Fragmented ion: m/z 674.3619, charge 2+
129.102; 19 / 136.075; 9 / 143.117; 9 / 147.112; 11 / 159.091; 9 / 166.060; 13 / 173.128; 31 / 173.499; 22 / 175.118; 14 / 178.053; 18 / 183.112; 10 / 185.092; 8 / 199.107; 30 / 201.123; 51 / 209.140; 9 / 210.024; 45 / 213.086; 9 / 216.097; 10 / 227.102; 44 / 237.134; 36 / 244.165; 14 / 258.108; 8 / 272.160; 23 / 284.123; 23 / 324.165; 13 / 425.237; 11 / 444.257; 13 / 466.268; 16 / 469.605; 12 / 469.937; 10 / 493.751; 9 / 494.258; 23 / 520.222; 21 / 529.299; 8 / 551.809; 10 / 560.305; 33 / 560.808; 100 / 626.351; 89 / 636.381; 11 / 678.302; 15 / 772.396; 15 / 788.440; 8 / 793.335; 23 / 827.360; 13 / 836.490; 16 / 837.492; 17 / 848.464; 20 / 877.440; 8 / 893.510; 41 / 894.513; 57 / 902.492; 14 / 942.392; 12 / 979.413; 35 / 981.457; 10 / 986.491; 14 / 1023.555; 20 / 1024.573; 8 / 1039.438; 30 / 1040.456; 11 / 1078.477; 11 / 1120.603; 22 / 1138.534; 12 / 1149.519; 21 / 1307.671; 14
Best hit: EVPEGPIPPSTPK
Reliability: firm
Chemical formula: C61H98N14O20
Calculated mass: 1346.7082 Da
Neutral mass: 1346.709 Da
Order not fixed by the main ion series: E1-V2, P3-E4, P6-I7, P9-T11
Peak identities:
y1-H2O: 129.10
y1: 147.11
a2: 201.12
y2: 244.17
y5: 529.30
y11++: 560.31
y6: 626.35
y8: 836.49
y9: 893.51

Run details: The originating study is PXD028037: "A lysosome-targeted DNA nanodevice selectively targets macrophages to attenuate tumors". The sample material stems from Mus musculus. Enzyme used for proteolysis: trypsin. Instrument used: Orbitrap Fusion Lumos. Fragmentation used: HCD.